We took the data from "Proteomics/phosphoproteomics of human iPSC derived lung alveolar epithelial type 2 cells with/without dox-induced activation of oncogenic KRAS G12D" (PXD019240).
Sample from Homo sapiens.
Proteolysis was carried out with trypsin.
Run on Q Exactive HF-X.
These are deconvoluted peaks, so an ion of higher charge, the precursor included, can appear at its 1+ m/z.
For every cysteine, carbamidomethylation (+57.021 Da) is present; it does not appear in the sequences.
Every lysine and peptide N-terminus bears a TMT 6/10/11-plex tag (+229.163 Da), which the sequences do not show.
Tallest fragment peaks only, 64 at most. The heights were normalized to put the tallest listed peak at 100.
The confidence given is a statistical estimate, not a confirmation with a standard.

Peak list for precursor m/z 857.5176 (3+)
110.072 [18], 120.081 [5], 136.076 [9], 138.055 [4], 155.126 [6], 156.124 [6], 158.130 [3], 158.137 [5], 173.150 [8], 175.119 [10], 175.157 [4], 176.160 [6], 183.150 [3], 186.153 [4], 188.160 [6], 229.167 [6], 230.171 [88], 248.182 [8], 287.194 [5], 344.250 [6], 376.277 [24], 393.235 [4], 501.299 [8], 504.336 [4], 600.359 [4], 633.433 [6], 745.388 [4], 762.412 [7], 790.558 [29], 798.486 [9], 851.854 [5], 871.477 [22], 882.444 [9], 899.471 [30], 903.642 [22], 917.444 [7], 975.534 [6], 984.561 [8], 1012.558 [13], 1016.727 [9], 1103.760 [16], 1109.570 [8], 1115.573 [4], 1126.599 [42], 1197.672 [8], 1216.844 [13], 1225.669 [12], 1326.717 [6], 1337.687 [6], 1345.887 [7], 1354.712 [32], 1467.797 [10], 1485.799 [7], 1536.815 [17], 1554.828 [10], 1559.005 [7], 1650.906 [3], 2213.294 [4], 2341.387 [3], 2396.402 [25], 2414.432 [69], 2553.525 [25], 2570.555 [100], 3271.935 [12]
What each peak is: 110.072 [immonium H]; 120.081 [immonium F]; 230.171 [whole tag]; 376.277 [y1]; 501.299 [b2]; 745.388 [b4-NH3]; 762.412 [b4]; 790.558 [y3]; 871.477 [a5]; 882.444 [b5-NH3]; 899.471 [b5]; 903.642 [y4]; 984.561 [a6]; 1012.558 [b6]; 1016.727 [y5]; 1103.760 [y6]; 1109.570 [b7-NH3]; 1126.599 [b7]; 1197.672 [a8]; 1216.844 [y7]; 1225.669 [b8]; 1326.717 [a9]; 1337.687 [b9-NH3]; 1345.887 [y8]; 1354.712 [b9]; 1467.797 [b10]; 1536.815 [b11-H2O]; 1554.828 [b11]; 1559.005 [y10]; 2570.555 [p]
Sequences that fit:
1. RDFNHINVELSLLGKK (confident, 99%)
Mods: only the fixed ones
Precursor error: -0.1 ppm
Backbone bonds with an ion: 12 of 15
Protein match: Large ribosomal subunit protein uL6 (RPL9, P32969)
Residues: 36-51
Neutral mass: 2569.531 Da
Residues whose order the peaks leave open: R1-D2, F3-N4, G14-K15